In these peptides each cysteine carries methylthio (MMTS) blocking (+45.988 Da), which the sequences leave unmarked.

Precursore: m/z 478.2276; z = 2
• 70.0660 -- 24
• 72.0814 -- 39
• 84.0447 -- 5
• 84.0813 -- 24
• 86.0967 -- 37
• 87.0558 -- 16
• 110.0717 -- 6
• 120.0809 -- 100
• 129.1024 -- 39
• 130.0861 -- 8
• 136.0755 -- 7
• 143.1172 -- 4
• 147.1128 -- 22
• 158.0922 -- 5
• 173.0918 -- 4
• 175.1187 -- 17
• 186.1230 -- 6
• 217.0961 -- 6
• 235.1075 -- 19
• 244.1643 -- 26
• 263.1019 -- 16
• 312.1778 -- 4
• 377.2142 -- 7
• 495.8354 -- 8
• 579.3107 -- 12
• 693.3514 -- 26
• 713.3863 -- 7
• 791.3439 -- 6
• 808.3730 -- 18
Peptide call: FDNTTTTR, 99%
Modifications: none
Calculated mass: 954.4407 Da
Mass error: -0.0 ppm
Share of listed intensity explained: 45%
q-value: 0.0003
Order taken from the database: none
Ions assigned:
87.0558	imm. N
120.0809	imm. F
158.0922	y1-NH3
175.1187	y1
235.1075	a2
263.1019	b2
377.2142	y3
579.3107	y5
693.3514	y6
808.3730	y7

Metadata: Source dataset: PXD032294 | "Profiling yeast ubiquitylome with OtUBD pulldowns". Derived from Saccharomyces cerevisiae. Sample conditions: material: whole cell lysate, affinity pulldown eluate; medium: YPD; time: mid-exponential phase. Proteolysis was carried out with trypsin. Mass spectrometer: Q Exactive.